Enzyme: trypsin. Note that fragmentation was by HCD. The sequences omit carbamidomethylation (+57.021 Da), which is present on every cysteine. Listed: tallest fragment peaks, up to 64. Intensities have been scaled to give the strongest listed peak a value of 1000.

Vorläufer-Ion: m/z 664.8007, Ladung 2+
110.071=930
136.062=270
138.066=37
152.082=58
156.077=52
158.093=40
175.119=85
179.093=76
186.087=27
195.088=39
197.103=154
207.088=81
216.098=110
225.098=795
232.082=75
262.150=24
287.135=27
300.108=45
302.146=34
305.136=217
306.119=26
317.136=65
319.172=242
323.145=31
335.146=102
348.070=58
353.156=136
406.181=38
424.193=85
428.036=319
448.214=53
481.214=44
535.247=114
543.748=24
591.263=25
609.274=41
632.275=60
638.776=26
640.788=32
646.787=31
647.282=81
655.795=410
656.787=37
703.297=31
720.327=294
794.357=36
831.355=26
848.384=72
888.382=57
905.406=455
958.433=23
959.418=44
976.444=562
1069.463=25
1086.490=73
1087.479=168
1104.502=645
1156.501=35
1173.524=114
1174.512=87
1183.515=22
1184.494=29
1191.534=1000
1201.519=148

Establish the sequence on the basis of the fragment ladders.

The precursor, m/z 664.8007 with charge state 2+, has neutral mass 1327.587 Da.

With water plus a proton (19.018) as the starting point, the y ladder from the C-terminus reads:
y1 175.119: +156.101 = R
y2 262.150: +87.031 = S
y3 319.172: +57.022 = G
y4 448.214: +129.042 = E
y5 535.247: +87.033 = S
y7 720.327: +185.080 = a gap (could be A + N, or G + Q, in either order)
y8 848.384: +128.057 = Q
y9 905.406: +57.022 = G
y10 976.444: +71.038 = A
y11 1104.502: +128.058 = Q
y12 1191.534: +87.032 = S
Spacing between the final y ion and MH+: 137.06 = H

b series | from N-terminus | start H+ (1.007):
b2 225.098: +224.091 = a gap (could be H + S, in either order)
b3 353.156: +128.058 = Q
b4 424.193: +71.037 = A
b5 481.214: +57.021 = G
b6 609.274: +128.060 = Q
b8 794.357: +185.083 = a gap (could be A + N, or G + Q, in either order)

The steps fix HSQAGQ[185.083]SEGSR, where a mass stands for residues that they leave open.

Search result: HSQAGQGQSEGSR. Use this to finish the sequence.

185.083 = GQ (calculated 185.080)
The peptide's calculated mass is 1327.587 Da.

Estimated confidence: 99%
Ion assignments: 175.119 [y1]; 262.150 [y2]; 319.172 [y3]; 448.214 [y4]; 535.247 [y5]; 720.327 [y7]; 848.384 [y8]; 905.406 [y9]; 976.444 [y10]; 1104.502 [y11]; 1191.534 [y12]; 225.098 [b2]; 353.156 [b3]; 424.193 [b4]; 481.214 [b5]; 609.274 [b6]; 794.357 [b8]; 158.093 [y1-NH3]; 302.146 [y3-NH3]; 703.297 [y7-NH3]; 831.355 [y8-NH3]; 888.382 [y9-NH3]; 958.433 [y10-H2O]; 959.418 [y10-NH3]; 1086.490 [y11-H2O]; 1087.479 [y11-NH3]; 543.748 [y11-H2O^2]; 1173.524 [y12-H2O]; 1174.512 [y12-NH3]; 207.088 [b2-H2O]; 335.146 [b3-H2O]; 406.181 [b4-H2O]; 591.263 [b6-H2O]; 197.103 [a2]; 655.795 [precursor-H2O^2]; 186.087 [internal GQ]; 216.098 [internal SQ]; 287.135 [internal SQA]; 110.071 [imm H]